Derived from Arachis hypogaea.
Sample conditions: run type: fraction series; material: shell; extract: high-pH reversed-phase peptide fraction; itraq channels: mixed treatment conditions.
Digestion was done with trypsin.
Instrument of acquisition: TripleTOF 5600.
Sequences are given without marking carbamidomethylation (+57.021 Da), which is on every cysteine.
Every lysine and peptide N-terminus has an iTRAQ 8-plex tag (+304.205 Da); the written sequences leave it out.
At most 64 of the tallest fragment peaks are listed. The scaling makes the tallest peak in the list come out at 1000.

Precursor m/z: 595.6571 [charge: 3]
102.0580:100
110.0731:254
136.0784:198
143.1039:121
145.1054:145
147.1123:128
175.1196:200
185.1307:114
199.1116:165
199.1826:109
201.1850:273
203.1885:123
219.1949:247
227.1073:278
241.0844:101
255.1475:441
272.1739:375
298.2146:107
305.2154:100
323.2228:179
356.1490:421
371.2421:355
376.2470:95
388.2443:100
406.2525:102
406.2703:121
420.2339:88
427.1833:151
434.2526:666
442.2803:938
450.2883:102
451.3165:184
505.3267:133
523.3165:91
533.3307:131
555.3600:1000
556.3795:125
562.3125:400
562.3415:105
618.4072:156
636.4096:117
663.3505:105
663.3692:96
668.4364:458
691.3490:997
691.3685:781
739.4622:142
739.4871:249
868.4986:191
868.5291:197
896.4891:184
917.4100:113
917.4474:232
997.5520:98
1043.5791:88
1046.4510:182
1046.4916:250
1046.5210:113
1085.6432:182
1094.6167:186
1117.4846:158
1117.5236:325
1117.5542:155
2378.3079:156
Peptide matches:
1. EQEPEEALIAVPR: almost certain, 99%
PTMs: only the fixed ones
Calculated mass: 1783.9623 Da
Explained intensity: 52%
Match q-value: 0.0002
Order not fixed by the main ion series: none
Fragment assignments:
102.0580:100 <?>
110.0731:254 <?>
136.0784:198 <?>
143.1039:121 <?>
145.1054:145 <?>
147.1123:128 <?>
175.1196:200 <y1>
185.1307:114 <?>
199.1116:165 <?>
199.1826:109 <?>
201.1850:273 <?>
203.1885:123 <?>
219.1949:247 <?>
227.1073:278 <?>
241.0844:101 <?>
255.1475:441 <y2-NH3>
272.1739:375 <y2>
298.2146:107 <?>
305.2154:100 <?>
323.2228:179 <?>
356.1490:421 <?>
371.2421:355 <y3>
376.2470:95 <?>
388.2443:100 <?>
406.2525:102 <a1>
406.2703:121 <?>
420.2339:88 <?>
427.1833:151 <int(PEEA)>
434.2526:666 <b1>
442.2803:938 <y4>
450.2883:102 <?>
451.3165:184 <?>
505.3267:133 <?>
523.3165:91 <?>
533.3307:131 <?>
555.3600:1000 <y5>
556.3795:125 <?>
562.3125:400 <b2>
562.3415:105 <?>
618.4072:156 <?>
636.4096:117 <?>
663.3505:105 <?>
663.3692:96 <a3>
668.4364:458 <y6>
691.3490:997 <b3>
691.3685:781 <?>
739.4622:142 <?>
739.4871:249 <y7>
868.4986:191 <?>
868.5291:197 <y8>
896.4891:184 <?>
917.4100:113 <?>
917.4474:232 <b5>
997.5520:98 <y9>
1043.5791:88 <?>
1046.4510:182 <?>
1046.4916:250 <b6>
1046.5210:113 <?>
1085.6432:182 <?>
1094.6167:186 <y10>
1117.4846:158 <?>
1117.5236:325 <b7>
1117.5542:155 <?>
2378.3079:156 <?>